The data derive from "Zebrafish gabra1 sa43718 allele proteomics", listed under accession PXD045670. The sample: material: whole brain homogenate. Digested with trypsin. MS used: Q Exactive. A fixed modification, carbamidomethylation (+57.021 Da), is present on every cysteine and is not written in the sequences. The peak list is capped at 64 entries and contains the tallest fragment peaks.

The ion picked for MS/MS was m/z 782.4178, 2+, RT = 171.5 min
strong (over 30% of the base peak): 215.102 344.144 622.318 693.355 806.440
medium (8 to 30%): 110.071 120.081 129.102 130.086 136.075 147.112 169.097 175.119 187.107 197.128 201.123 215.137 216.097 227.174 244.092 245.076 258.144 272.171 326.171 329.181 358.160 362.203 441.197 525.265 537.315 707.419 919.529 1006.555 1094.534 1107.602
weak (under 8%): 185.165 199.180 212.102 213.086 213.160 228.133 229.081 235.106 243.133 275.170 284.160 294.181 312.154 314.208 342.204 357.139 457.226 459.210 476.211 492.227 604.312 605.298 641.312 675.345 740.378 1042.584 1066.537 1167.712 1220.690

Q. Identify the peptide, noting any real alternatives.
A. VDELTSLLAPYSQK (confidence 99%)

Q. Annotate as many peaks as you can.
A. 147.11 = y1; 275.17 = y2; 362.20 = y3; 525.27 = y4; 622.32 = y5; 693.36 = y6; 806.44 = y7; 919.53 = y8; 1006.56 = y9; 1107.60 = y10; 1220.69 = y11; 215.10 = b2; 344.14 = b3; 457.23 = b4; 129.10 = y1-H2O; 130.09 = y1-NH3; 258.14 = y2-NH3; 604.31 = y5-H2O; 675.35 = y6-H2O; 740.38 = b7-H2O; 187.11 = a2; 169.10 = AP internal; 197.13 = LT-H2O internal; 199.18 = LL-CO internal; 201.12 = SL internal; 215.14 = LT internal; 216.10 = SQ internal; 227.17 = LL internal; 243.13 = EL internal; 245.08 = DE internal; 314.21 = SLL internal; 358.16 = DEL internal; 459.21 = DELT internal; 476.21 = PYSQ internal; 136.08 = imm(Y)

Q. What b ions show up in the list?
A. b2, b3 and b4.

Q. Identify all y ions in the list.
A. y1, y2, y3, y4, y5, y6, y7, y8, y9, y10 and y11.

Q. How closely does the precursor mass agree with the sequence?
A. The deviation from the calculated m/z of 782.4169 is +1.2 ppm.